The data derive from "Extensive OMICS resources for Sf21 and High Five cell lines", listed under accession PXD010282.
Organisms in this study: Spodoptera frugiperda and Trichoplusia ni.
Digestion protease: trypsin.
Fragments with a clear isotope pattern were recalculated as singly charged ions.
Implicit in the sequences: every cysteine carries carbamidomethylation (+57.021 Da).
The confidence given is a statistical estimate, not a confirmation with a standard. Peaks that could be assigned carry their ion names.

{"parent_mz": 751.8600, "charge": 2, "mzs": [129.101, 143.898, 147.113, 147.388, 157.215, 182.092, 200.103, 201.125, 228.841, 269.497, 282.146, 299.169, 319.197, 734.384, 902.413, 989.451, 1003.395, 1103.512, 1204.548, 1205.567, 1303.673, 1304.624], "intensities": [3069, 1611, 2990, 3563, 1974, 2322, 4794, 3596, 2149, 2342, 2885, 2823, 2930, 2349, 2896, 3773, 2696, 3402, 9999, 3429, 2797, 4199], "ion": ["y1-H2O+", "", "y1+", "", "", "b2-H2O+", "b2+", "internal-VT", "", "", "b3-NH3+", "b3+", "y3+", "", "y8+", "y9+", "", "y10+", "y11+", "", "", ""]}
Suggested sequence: QAVTNSGN(deam)TFYATK
ID confidence: good, 90%
Mods: deamidation on N8; Molecular formula: C65H99N17O24; Mass error: +0.4 ppm; Share of listed intensity explained: 63%; Bond coverage: 7 of 13; Measured neutral mass: 1501.705 Da; Order not shown by the fragments: Q1-A2, G7-Y11, A12-T13